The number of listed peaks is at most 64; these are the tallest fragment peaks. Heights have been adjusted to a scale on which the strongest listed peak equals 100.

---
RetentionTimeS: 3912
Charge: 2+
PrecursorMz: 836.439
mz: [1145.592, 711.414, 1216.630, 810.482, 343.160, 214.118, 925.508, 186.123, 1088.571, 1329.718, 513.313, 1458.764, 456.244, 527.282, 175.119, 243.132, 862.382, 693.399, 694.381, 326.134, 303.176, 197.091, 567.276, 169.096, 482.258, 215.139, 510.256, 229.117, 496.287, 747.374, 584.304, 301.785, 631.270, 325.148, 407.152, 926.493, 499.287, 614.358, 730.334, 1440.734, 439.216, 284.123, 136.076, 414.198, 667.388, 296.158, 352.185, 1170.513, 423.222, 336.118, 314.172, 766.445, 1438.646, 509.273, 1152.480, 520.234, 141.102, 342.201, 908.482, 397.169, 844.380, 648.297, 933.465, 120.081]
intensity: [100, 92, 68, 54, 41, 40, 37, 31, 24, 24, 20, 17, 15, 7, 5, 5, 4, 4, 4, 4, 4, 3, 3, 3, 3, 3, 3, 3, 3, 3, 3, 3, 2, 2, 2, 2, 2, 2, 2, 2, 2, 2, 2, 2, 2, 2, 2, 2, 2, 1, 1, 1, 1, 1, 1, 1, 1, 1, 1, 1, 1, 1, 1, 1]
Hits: {"NVELAGYDVPTPIQR": 0.99}
PTMs: none
Monoisotopic mass: 1670.8628 Da
Intensity explained: 94%
Protein: RNA helicase (SMACR_05246, A0A8S8ZUH8)
Protein positions: 163-177
Protein's organism: Sordaria macrospora
Precursor neutral mass: 1670.863 Da
Order not fixed by the main ion series: N1-V2, P12-I13
Fragment assignments: y1 (175.119), y2 (303.176), y4 (513.313), y5 (614.358), y6 (711.414), y7 (810.482), y8 (925.508), y9 (1088.571), y10 (1145.592), y11 (1216.630), y12 (1329.718), y13 (1458.764), b2 (214.118), b3 (343.160), b4 (456.244), b5 (527.282), b6 (584.304), y4-NH3 (496.287), y6-H2O (693.399), y6-NH3 (694.381), y8-NH3 (908.482), y13-H2O (1440.734), b2-NH3 (197.091), b3-H2O (325.148), b3-NH3 (326.134), b4-NH3 (439.216), b5-H2O (509.273), b5-NH3 (510.256), b6-NH3 (567.276), b7-NH3 (730.334), b8-H2O (844.380), a2 (186.123), a5 (499.287), int(EL-CO) (215.139), int(VE) (229.117), int(EL) (243.132), int(PTP) (296.158), int(ELA) (314.172), int(GYD) (336.118), int(VEL) (342.201), int(AGYD) (407.152), Imm-Y (136.076)

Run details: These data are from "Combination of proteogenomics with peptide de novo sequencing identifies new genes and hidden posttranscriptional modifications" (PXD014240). Species: Sordaria macrospora. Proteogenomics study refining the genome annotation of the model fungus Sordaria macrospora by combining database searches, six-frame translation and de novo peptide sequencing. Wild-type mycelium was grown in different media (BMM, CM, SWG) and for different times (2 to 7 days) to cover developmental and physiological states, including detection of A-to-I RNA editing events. The sample: strain: R19027 (wild type); genotype: wild type; genome: PRJNA391581; material: mycelium; time: 7 days; medium: BMM liquid medium; method: trypsin digestion, pH 8. The proteins were cleaved with trypsin.